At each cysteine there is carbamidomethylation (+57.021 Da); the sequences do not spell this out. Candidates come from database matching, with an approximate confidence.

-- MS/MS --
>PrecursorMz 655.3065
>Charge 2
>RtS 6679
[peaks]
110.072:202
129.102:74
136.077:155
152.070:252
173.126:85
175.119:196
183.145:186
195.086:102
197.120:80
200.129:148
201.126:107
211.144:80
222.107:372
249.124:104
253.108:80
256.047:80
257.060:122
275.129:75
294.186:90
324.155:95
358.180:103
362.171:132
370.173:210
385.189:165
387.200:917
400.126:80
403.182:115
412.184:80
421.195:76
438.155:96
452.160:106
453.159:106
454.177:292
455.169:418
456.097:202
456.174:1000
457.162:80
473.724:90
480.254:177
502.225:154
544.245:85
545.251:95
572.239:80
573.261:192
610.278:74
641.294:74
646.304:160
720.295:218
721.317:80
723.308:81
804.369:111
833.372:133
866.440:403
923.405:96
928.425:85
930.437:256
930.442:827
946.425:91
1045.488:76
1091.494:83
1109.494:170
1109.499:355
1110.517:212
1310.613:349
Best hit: VTYP[+15.9949]IM[+15.9949]ADPDR [80%]
Ions assigned: Y immonium (136.08) | a2 (173.13) | y1 (175.12) | b2 (201.13) | y3-NH3 (370.17) | y3 (387.20) | y8^2+ (473.72) | y4 (502.23) | y5 (573.26) | prec-H2O^2+ (646.30) | y6 (720.30) | y7 (833.37) | b8 (923.41) | y8-H2O (928.43) | y8 (946.43) | y9-CH4SO (1045.49) | y9-H2O (1091.49) | y9 (1109.49)

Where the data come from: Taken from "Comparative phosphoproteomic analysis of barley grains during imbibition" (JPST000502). Recorded for this sample: organism: Hordeum vulgare; strain: Golden Promise; material: embryo; extract: phosphopeptide enrichment (HAMMOC, titania). The peptides result from digestion with trypsin. Recorded on TripleTOF 5600.